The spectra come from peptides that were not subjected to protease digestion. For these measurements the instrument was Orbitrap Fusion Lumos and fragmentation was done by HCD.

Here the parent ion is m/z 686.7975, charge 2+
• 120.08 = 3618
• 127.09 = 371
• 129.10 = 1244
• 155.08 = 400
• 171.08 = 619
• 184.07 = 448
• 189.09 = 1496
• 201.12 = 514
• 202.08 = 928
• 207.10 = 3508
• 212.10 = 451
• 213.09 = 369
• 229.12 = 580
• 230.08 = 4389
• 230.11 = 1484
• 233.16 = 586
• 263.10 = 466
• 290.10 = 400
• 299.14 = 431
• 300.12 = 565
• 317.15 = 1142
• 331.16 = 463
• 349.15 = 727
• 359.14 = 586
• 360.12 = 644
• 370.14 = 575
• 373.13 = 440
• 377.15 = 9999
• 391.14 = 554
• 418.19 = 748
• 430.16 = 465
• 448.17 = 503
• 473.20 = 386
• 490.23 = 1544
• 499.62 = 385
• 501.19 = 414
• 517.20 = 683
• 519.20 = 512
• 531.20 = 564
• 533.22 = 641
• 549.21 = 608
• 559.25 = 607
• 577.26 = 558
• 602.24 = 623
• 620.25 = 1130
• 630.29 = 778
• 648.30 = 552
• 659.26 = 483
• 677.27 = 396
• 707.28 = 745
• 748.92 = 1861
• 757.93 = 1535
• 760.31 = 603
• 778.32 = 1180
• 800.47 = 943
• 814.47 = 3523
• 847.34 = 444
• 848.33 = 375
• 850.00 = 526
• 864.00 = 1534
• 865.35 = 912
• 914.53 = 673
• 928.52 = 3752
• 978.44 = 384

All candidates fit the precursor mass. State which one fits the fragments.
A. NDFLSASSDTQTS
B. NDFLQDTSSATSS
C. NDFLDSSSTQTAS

Choose A, NDFLSASSDTQTS.

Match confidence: 99%
Peaks accounted for: 120.08 -> Imm-F; 189.09 -> y2-H2O; 201.12 -> LS internal; 202.08 -> a2; 207.10 -> y2; 212.10 -> TQ-H2O internal; 230.08 -> b2; 230.11 -> TQ internal; 263.10 -> DF internal; 290.10 -> SSD internal; 317.15 -> y3-H2O; 331.16 -> TQT internal; 349.15 -> a3; 359.14 -> b3-H2O; 360.12 -> b3-NH3; 377.15 -> b3; 391.14 -> SSDT internal; 418.19 -> y4-H2O; 473.20 -> b4-NH3; 490.23 -> b4; 533.22 -> y5-H2O; 559.25 -> b5-H2O; 577.26 -> b5; 620.25 -> y6-H2O; 630.29 -> b6-H2O; 648.30 -> b6; 707.28 -> y7-H2O; 778.32 -> y8-H2O; 865.35 -> y9-H2O; 978.44 -> y10-H2O